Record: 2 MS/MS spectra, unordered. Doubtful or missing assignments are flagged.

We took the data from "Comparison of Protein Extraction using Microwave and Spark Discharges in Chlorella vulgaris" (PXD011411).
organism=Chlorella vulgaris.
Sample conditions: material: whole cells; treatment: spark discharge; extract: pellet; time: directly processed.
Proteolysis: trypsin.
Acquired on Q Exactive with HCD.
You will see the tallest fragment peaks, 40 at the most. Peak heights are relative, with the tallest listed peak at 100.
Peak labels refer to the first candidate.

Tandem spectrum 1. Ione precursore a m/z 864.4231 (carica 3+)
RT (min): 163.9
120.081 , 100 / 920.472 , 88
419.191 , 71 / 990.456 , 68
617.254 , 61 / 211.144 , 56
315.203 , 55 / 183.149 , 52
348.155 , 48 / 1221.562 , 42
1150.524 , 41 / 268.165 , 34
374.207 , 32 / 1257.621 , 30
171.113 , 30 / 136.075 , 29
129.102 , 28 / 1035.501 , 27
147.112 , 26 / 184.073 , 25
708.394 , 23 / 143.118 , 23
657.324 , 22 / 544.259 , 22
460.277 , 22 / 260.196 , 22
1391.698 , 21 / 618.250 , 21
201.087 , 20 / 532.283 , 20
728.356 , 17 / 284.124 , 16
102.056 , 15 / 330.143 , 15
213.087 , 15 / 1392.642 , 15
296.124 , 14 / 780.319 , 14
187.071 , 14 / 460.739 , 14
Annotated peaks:
147.112  y1
260.196  y2
460.277  y4
708.394  y6
920.472  y8
460.739  y8 2+
1035.501  y9
1150.524  y10
1221.562  y11
211.144  b2
374.207  b3
657.324  b6
728.356  b7
990.456  b9
1257.621  b12
129.102  y1-H2O
183.149  a2
143.118  int. LG-CO
171.113  int. LG
187.071  int. GE
201.087  int. EA
213.087  int. DP
268.165  int. PLG
284.124  int. PGE
330.143  int. EAF-H2O
348.155  int. EAF
617.254  int. PGEAFD
102.056  imm. E
120.081  imm. F
136.075  imm. Y
Match: PLYPGEAFDPLGLADDPDTFAELK
Posterior probability: 0.99
Monoisotopic mass: 2590.2479 Da
Backbone bonds with an ion: 14 of 23
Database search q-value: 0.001

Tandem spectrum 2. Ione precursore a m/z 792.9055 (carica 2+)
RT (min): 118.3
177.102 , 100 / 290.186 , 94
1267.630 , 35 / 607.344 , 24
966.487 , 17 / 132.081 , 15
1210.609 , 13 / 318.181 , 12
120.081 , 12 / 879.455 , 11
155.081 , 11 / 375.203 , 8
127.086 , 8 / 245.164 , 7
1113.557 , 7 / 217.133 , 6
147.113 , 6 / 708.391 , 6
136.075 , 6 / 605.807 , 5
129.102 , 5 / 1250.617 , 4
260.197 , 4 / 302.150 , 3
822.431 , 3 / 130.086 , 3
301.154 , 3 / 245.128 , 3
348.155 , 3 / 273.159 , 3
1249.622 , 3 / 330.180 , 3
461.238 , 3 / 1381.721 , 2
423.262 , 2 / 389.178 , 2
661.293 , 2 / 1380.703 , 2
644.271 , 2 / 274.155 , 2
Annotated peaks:
147.113  y1
260.197  y2
423.262  y3
607.344  y5
708.391  y6
822.431  y7
879.455  y8
966.487  y9
1113.557  y10
1210.609  y11
605.807  y11 2+
1267.630  y12
1380.703  y13
318.181  b2
375.203  b3
129.102  y1-H2O
130.086  y1-NH3
1249.622  y12-H2O
177.102  a1
290.186  a2
127.086  int. GP-CO
155.081  int. GP
217.133  int. PF-CO
245.128  int. PF
302.150  int. GPF
348.155  int. PSY
389.178  int. GPFS
461.238  int. PSYL
120.081  imm. F
136.075  imm. Y
1250.617  y12-H2O isotope
Match: (+57.02)-FLGPFSGNTPSYLK
Posterior probability: 0.70